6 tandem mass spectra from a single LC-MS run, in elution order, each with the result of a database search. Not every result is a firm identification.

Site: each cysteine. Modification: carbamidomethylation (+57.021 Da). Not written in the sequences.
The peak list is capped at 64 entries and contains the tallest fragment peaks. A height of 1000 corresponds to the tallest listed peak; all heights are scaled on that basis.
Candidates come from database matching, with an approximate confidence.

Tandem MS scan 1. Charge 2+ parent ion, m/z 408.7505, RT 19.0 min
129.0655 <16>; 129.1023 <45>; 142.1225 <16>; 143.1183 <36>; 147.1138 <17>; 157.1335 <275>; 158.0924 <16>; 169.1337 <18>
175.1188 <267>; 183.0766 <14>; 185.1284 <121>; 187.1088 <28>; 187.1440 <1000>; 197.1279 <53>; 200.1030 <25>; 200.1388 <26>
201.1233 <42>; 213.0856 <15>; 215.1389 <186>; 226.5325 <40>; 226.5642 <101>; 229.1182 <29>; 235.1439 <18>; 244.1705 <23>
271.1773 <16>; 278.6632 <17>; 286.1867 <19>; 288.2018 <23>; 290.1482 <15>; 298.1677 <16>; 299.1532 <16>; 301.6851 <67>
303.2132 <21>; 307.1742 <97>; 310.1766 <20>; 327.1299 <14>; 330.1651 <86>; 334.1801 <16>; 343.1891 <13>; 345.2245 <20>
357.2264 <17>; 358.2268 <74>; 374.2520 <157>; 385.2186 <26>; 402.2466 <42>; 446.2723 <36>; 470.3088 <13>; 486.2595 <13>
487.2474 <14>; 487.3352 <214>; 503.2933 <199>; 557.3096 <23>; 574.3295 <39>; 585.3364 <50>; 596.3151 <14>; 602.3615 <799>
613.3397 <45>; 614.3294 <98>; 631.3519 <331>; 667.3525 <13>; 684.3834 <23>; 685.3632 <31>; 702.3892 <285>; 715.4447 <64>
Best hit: TLDIAKR
Conf.: near certain, 99%
Chemical formula: C35H65N11O11
Precursor mass error: -0.1 ppm
Protein match: Probable glycine dehydrogenase (decarboxylating) subunit 2 (gcvPB, H9UCE6)
Peak annotations: 158.0924 [y1-17], 175.1188 [y1], 187.1440 [a2], 197.1279 [b2-18], 200.1388 [int AK], 201.1233 [int LD-28], 215.1389 [b2], 229.1182 [int LD], 244.1705 [y4^2], 286.1867 [y2-17], 301.6851 [y5^2], 303.2132 [y2], 330.1651 [b3], 357.2264 [y3-17], 358.2268 [y6^2], 374.2520 [y3], 470.3088 [y4-17], 487.3352 [y4], 585.3364 [y5-17], 602.3615 [y5], 715.4447 [y6]
Apparently also in the isolation window: LAQTNLR (2+, m/z 408.24): 185.1284 [b2], 288.2018 [y2], 402.2466 [y3], 503.2933 [y4], 631.3519 [y5], 702.3892 [y6]

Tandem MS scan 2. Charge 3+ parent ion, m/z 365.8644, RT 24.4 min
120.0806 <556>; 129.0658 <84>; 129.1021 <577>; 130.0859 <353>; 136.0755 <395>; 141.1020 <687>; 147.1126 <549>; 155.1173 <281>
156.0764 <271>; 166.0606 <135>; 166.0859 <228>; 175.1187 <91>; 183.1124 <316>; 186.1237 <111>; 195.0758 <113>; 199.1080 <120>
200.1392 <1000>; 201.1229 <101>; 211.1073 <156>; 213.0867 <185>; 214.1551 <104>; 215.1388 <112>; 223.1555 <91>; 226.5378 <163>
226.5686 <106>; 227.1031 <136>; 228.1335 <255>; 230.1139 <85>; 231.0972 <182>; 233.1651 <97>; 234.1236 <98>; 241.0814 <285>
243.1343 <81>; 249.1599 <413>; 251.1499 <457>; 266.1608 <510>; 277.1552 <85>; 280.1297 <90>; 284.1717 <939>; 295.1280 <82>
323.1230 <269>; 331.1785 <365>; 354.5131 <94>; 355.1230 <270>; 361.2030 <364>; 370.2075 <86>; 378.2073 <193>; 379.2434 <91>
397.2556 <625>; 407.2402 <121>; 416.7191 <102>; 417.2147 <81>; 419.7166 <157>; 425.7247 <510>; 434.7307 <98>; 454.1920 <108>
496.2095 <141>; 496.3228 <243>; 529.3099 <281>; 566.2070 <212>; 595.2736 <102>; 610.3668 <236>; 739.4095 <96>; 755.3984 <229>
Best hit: NIEENVIHK
Conf.: near certain, 99%
Chemical formula: C47H78N14O16
Precursor mass error: -0.6 ppm
Protein match: Asp23/Gls24 family envelope stress response protein (Ferpe_0054, H9U9M3)
Peak annotations: 129.1021 [y1-18], 130.0859 [y1-17], 147.1126 [y1], 200.1392 [a2], 211.1073 [b2-17], 228.1335 [b2], 266.1608 [y2-18], 284.1717 [y2], 361.2030 [y6-18^2], 370.2075 [y6^2], 379.2434 [y3-18], 397.2556 [y3], 425.7247 [y7-18^2], 434.7307 [y7^2], 496.3228 [y4], 610.3668 [y5], 739.4095 [y6]

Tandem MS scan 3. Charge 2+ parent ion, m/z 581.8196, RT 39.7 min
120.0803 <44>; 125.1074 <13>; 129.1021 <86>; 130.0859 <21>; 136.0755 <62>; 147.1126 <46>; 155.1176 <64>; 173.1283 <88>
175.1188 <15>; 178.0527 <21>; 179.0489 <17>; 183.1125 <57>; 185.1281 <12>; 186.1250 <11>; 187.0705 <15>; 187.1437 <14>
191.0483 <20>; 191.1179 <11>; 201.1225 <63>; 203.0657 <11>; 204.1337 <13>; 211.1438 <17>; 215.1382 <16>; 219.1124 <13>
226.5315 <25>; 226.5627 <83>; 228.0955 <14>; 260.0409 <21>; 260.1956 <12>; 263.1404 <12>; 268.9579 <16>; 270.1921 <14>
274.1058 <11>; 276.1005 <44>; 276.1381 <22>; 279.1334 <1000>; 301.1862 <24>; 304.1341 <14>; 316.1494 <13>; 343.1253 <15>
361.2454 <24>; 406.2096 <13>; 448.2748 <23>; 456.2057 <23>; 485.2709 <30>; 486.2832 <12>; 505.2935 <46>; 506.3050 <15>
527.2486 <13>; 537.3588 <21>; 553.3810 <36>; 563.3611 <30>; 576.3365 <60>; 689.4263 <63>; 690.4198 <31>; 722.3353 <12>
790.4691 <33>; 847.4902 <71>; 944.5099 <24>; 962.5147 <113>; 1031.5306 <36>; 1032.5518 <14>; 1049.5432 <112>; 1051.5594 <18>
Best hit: LSDGTLAGSTLK
Conf.: near certain, 99%
Chemical formula: C49H87N13O19
Precursor mass error: +0.5 ppm
Protein match: N-acetylglucosamine 6-phosphate deacetylase (Ferpe_1025, H9UC90)
Peak annotations: 129.1021 [y1-18], 130.0859 [y1-17], 147.1126 [y1], 173.1283 [a2], 183.1125 [b2-18], 201.1225 [b2], 260.1956 [y2], 316.1494 [b3], 361.2454 [y3], 448.2748 [y4], 456.2057 [b5-18], 505.2935 [y5], 576.3365 [y6], 689.4263 [y7], 790.4691 [y8], 847.4902 [y9], 944.5099 [y10-18], 962.5147 [y10], 1031.5306 [y11-18], 1049.5432 [y11]

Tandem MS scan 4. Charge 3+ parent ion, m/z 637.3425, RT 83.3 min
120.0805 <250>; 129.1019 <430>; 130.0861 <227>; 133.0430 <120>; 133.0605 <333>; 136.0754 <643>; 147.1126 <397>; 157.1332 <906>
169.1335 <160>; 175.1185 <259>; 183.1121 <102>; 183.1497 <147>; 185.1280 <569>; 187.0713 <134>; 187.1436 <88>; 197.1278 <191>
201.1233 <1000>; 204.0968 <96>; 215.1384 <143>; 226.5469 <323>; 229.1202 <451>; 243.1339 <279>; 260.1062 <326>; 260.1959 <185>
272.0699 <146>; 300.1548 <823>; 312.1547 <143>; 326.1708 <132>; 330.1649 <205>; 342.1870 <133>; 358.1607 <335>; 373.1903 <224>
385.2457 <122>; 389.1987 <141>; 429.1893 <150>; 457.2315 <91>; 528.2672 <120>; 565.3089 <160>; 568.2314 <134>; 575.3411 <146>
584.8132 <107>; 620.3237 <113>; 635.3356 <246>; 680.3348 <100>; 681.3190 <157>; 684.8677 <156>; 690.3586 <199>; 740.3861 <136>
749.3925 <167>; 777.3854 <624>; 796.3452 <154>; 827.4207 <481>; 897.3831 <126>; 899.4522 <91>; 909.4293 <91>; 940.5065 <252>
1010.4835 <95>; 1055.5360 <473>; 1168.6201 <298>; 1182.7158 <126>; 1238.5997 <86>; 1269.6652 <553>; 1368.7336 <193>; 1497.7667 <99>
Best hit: IADIEVTLDIHDSDILK
Conf.: near certain, 99%
Chemical formula: C84H140N20O30
Precursor mass error: +0.7 ppm
Protein match: Uncharacterized protein (Ferpe_1377, H9UD60)
Peak annotations: 129.1019 [y1-18], 130.0861 [y1-17], 147.1126 [y1], 157.1332 [a2], 183.1121 [int VT-18], 185.1280 [b2], 187.0713 [int AD], 187.1436 [y3^2], 197.1278 [int TL-18], 201.1233 [int VT], 215.1384 [int TL], 243.1339 [int IE], 260.1959 [y2], 300.1548 [b3], 312.1547 [int EVT-18], 330.1649 [int EVT], 358.1607 [int DIE], 457.2315 [int DIEV], 528.2672 [y9^2], 575.3411 [y5], 584.8132 [y10^2], 635.3356 [y11^2], 684.8677 [y12^2], 690.3586 [y6], 740.3861 [y13-18^2], 749.3925 [y13^2], 827.4207 [y7], 940.5065 [y8], 1055.5360 [y9], 1168.6201 [y10], 1269.6652 [y11], 1368.7336 [y12], 1497.7667 [y13]

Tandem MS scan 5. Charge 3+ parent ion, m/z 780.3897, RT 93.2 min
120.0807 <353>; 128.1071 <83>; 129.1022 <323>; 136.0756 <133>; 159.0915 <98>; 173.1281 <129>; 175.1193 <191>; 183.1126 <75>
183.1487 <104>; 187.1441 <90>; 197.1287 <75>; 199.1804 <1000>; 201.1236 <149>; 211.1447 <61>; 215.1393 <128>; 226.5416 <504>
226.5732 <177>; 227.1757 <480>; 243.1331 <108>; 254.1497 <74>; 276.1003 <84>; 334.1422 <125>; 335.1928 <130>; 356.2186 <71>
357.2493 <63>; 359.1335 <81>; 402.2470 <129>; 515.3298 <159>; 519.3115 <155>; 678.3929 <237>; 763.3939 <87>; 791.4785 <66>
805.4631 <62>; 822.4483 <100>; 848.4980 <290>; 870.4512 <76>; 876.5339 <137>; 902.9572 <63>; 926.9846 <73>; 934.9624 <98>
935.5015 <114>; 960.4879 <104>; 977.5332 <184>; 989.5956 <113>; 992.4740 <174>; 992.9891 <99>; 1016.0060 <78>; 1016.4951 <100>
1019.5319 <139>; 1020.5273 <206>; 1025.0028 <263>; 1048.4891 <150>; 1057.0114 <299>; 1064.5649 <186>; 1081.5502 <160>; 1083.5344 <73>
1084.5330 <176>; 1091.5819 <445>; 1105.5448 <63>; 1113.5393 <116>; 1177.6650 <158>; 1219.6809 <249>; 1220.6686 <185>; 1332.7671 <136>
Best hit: ILEDEM(ox)EMLKNEGLYINIR
Conf.: likely, 65%
Other candidates: ILEDEMEM(ox)LKNEGLYINIR [long shot, 35%]
The fragments leave the site open.
Protein match: 8-amino-7-ketopelargonate synthase (Ferpe_1636, H9UDV1)
Peak annotations (first sequence): 136.0756 [imm(Y)], 175.1193 [y1], 199.1804 [a2], 215.1393 [int LE-28], 227.1757 [b2], 243.1331 [int LE], 356.2186 [b3], 402.2470 [y3], 515.3298 [y4], 678.3929 [y5], 791.4785 [y6], 848.4980 [y7], 870.4512 [y14^2], 934.9624 [y15^2], 960.4879 [y16-64^2], 977.5332 [y8], 992.4740 [y16^2], 1025.0028 [y17-64^2], 1048.4891 [y17-17^2], 1057.0114 [y17^2], 1081.5502 [y18-64^2], 1091.5819 [y9], 1113.5393 [y18^2], 1219.6809 [y10], 1332.7671 [y11]

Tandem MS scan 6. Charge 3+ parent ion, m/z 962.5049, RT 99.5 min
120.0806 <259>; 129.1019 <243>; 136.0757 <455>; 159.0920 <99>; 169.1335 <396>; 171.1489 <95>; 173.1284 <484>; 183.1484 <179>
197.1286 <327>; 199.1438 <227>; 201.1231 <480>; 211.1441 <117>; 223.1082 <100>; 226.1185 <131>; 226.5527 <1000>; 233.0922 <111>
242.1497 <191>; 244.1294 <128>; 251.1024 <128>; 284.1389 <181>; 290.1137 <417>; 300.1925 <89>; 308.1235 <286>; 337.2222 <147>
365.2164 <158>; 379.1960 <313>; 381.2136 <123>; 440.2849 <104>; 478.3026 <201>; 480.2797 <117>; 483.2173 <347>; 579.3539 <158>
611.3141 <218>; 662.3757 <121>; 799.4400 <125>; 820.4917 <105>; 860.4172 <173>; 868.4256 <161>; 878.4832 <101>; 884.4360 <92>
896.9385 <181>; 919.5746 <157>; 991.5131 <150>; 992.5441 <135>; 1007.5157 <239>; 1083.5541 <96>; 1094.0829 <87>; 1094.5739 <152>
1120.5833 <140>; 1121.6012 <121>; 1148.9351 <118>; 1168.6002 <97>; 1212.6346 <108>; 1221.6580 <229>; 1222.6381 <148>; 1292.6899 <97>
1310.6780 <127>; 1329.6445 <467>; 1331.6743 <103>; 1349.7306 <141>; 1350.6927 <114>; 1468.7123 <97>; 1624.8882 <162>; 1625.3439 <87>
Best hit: SLVSSPWIYDLFENLEYEVVINKK
Conf.: toss-up, 60%
Peak annotations: 120.0806 [imm(F)], 129.1019 [y1-18], 136.0757 [imm(Y)], 159.0920 [imm(W)], 173.1284 [a2], 201.1231 [b2], 300.1925 [b3], 1121.6012 [y9], 1624.8882 [y13]

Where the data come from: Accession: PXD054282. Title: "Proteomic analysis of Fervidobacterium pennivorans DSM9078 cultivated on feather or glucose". The sample material stems from Fervidobacterium pennivorans DSM 9078. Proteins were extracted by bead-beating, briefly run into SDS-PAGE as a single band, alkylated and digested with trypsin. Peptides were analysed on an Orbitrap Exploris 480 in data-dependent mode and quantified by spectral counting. Recorded for this sample: strain: DSM 9078; genome: CP003260. Proteolytic enzyme: trypsin. Spectra from Orbitrap Exploris 480.